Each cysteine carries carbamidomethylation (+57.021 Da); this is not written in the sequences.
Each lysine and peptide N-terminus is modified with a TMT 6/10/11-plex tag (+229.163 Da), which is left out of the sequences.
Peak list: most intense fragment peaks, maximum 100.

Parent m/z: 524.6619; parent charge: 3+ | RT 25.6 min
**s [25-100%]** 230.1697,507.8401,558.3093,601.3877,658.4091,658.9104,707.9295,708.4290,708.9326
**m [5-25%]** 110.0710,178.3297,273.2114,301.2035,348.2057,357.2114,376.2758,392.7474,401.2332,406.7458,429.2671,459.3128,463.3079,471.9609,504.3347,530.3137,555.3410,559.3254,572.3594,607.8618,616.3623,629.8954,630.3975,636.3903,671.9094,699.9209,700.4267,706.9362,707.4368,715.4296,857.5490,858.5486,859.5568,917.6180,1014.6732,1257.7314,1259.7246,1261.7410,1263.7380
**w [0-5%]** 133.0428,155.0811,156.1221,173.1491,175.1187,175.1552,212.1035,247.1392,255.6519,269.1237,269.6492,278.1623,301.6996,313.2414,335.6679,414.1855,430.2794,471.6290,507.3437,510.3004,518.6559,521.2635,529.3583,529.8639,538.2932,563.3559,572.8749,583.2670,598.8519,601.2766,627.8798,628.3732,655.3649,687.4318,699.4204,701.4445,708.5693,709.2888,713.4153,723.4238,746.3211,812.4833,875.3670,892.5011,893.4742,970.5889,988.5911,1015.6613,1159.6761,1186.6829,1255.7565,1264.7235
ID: AQEPPKSK [confident]
Monoisotopic mass: 1570.9651 Da
Error: -0.8 ppm
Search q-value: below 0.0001
Observed mass: 1570.964 Da
Order taken from the database: P5-K6
Matched peaks:
230.1697	cleaved tag
273.2114	a1
376.2758	y1
429.2671	b2
459.3128	y4++
463.3079	y2
507.8401	y5++
518.6559	precursor-H2O+++
530.3137	a3
555.3410	b6++
558.3093	b3
563.3559	y6-H2O++
572.3594	y6++
598.8519	b7++
627.8798	y7-NH3++
636.3903	y7++
655.3649	b4
917.6180	y4
1014.6732	y5

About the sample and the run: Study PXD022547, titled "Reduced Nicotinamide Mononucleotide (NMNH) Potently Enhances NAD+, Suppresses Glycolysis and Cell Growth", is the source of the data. Sample origin: Homo sapiens. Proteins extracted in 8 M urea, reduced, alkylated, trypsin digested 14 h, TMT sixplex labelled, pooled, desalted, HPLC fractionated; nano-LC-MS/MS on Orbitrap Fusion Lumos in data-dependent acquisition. Sample conditions: material: cultured cells. Cleaved with trypsin. For these measurements the instrument was Orbitrap Fusion Lumos and fragmentation was done by HCD.